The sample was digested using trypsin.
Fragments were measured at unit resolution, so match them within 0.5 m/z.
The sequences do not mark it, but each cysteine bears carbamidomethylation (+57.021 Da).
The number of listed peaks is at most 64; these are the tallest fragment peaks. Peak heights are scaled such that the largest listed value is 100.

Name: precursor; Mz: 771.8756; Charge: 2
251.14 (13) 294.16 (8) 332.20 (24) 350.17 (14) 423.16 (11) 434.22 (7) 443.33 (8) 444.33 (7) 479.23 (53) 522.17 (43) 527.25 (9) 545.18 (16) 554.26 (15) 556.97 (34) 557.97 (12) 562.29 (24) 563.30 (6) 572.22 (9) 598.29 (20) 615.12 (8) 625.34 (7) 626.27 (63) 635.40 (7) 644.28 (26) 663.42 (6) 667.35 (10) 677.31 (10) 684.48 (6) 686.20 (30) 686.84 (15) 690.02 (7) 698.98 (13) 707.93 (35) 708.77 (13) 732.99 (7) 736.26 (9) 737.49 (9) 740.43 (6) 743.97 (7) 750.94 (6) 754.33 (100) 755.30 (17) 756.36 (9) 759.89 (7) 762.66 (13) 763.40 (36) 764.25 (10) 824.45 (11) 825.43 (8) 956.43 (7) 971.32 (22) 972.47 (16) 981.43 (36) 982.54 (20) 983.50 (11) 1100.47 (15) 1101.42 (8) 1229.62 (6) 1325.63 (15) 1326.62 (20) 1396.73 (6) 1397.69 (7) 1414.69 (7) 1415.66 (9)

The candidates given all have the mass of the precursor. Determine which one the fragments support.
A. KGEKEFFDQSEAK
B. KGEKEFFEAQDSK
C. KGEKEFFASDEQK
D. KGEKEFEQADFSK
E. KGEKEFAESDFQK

Answer: A

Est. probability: 99%
Ions assigned:
mz,ion
434.22,y4
562.29,y5
677.31,y6
824.45,y7
971.32,y8
1100.47,y9
615.12,y10(2+)
1414.69,y12
707.93,y12(2+)
443.33,b4
572.22,b5
981.43,b8
1325.63,b11
663.42,b11(2+)
545.18,y5-NH3
1397.69,y12-NH3
554.26,b5-H2O
698.98,b12(2+) or y12-H2O(2+)
762.66,precursor-H2O(2+)
563.30,y5 M+1
972.47,y8 M+1
982.54,b8 M+1
1101.42,y9 M+1